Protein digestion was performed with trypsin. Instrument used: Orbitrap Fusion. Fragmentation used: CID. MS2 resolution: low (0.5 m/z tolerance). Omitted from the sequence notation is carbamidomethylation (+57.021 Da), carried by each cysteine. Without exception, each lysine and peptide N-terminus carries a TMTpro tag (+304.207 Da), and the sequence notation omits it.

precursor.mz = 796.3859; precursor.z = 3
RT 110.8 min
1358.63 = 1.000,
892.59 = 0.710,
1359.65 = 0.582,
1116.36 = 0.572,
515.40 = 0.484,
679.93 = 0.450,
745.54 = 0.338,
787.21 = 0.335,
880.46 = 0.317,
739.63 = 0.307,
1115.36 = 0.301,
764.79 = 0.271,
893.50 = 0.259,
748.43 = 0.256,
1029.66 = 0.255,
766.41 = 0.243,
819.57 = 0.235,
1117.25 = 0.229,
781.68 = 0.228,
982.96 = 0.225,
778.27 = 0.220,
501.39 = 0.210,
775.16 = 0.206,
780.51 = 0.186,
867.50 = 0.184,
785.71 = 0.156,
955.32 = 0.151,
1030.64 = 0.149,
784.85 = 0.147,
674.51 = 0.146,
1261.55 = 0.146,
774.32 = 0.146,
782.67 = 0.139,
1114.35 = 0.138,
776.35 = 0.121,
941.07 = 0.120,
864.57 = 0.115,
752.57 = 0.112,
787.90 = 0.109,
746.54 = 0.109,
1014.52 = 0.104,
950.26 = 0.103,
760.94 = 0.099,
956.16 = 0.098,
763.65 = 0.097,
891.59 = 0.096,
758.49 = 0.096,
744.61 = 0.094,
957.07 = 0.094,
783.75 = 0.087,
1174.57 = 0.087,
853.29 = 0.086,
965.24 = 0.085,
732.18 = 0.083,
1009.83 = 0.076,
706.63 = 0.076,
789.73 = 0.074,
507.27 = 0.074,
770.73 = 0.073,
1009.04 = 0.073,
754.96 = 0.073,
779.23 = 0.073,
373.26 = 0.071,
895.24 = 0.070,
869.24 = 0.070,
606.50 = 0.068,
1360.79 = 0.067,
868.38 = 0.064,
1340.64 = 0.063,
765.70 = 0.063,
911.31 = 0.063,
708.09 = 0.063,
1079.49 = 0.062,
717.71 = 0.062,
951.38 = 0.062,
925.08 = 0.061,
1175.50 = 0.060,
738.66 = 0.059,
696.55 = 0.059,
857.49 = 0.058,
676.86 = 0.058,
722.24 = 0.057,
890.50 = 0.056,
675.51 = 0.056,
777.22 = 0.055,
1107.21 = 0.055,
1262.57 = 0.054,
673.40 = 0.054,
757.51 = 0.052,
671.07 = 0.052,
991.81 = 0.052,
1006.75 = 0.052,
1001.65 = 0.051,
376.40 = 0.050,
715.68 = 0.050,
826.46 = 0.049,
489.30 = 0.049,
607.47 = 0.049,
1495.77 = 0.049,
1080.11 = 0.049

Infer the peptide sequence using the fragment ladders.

For precursor m/z 796.3859 and charge 3+: neutral mass 2386.136 Da.

y fragments, read from the C-terminus, starting with one water and one proton (19.018):
y(n) 507.27: +488.25 = residues not identified by this step
y(n) 606.50: +99.23 = V
y(n) 766.41: +159.91 = C(+57.02)
y(n) 867.50: +101.09 = T
y(n) 1014.52: +147.02 = F
y(n) 1174.57: +160.05 = C(+57.02)
y(n) 1261.55: +86.98 = S
y(n) 1358.63: +97.08 = P
y(n) 1495.77: +137.14 = H
Step from the final y ion to the whole peptide (MH+): 891.37 = residues not identified by this step

The b ladder begins at 1.007 (a proton) and is read from the N-terminus:
b1 376.40: +375.39 = A with the terminal +304.21
b(n) 674.51: +298.11 = residues not identified by this step
b(n) 745.54: +71.03 = A
b(n) 892.59: +147.05 = F
b(n) 1029.66: +137.07 = H

What the steps support is A<gap 298.11>AFHPSCFTCV<gap 488.25>; they leave the rest open.

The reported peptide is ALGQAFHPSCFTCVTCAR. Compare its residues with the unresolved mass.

298.11 Da is LGQ, whose residues add up to 298.164.
488.25 Da is TC(cam)AR, whose residues add up to 488.217.
Calculated mass 2386.131 Da; observed 2386.136 Da.

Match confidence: 99%
Fragment matches:
376.40  b1
507.27  y4
515.40  b7²⁺
606.50  y5
674.51  b4
675.51  b4+i
679.93  y11²⁺
745.54  b5
746.54  b5+i
748.43  y12²⁺ or y6-H2O
760.94  b11²⁺
766.41  y6
857.49  y14²⁺
864.57  a6
867.50  y7
868.38  y7+i
891.59  b13²⁺
892.59  b6
893.50  b6+i
941.07  b14²⁺ or y16-H2O²⁺
950.26  y16²⁺
1001.65  a7
1006.75  y17²⁺
1014.52  y8
1029.66  b7
1030.64  b7+i
1107.21  b17²⁺
1174.57  y9
1175.50  y9+i
1261.55  y10
1262.57  y10+i
1340.64  y11-H2O
1358.63  y11
1359.65  y11+i
1495.77  y12